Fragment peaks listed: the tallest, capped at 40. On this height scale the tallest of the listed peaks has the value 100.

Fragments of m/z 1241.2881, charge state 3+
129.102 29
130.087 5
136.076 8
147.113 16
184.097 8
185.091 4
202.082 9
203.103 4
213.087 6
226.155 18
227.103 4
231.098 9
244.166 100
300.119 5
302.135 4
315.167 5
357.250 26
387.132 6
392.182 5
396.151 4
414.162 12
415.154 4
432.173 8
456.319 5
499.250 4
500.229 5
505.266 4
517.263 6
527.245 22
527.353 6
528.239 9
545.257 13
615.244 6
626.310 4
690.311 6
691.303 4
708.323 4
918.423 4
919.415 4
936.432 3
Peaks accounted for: 147.113: y1 +K | 244.166: y2 +P | 357.250: y3 +L | 456.319: y4 +V | 527.353: y5 +A | 231.098: b2 +ET | 432.173: b4 +SN | 545.257: b5 +L | 708.323: b6 +Y | 936.432: b7 +K[+100.0160] | 129.102: y1-H2O | 130.087: y1-NH3 | 226.155: y2-H2O | 213.087: b2-H2O | 300.119: b3-H2O | 414.162: b4-H2O | 527.245: b5-H2O | 690.311: b6-H2O | 918.423: b7-H2O | 203.103: a2 | 517.263: a5 | 202.082: internal-SN | 227.103: internal-PE | 302.135: internal-TEA | 315.167: internal-SNL | 387.132: internal-PEC[+57.0215] | 392.182: internal-YK[+100.0160] | 505.266: internal-LYK[+100.0160] | 615.244: internal-PEC[+57.0215]LD | 136.076: immonium Y
Sequences that fit:
  ETSNLYK[+100.0160]IQFHNVKPEC[+57.0215]LDAYNSLTEAVLPK (0.90)
Theoretical neutral mass: 3720.8345 Da
Error: +2.1 ppm
Explained intensity: 88%
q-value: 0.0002
Protein match: Protein NipSnap homolog 1 (Nipsnap1, O55125)
Position in protein: 67-97
Taxon: Mus musculus
Order not fixed by the main ion series: E1-T2, S3-N4, I8-E26

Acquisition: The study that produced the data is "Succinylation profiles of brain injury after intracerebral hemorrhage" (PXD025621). Sample species: Mus musculus. The study asks how lysine succinylation of brain proteins changes after intracerebral hemorrhage in mice. Hemorrhage was induced by collagenase injection into the left striatum, with saline-injected sham controls. Brain tissue was taken 3 days later for label-free quantitative succinylproteomics, with three biological replicates per group. Sample conditions: strain: C57BL/6; material: brain tissue; treatment: sham (saline injection); time: 3 days after surgery; extract: succinyllysine-enriched peptides. Cleaved with trypsin. Instrument = Q Exactive HF; fragmentation = HCD.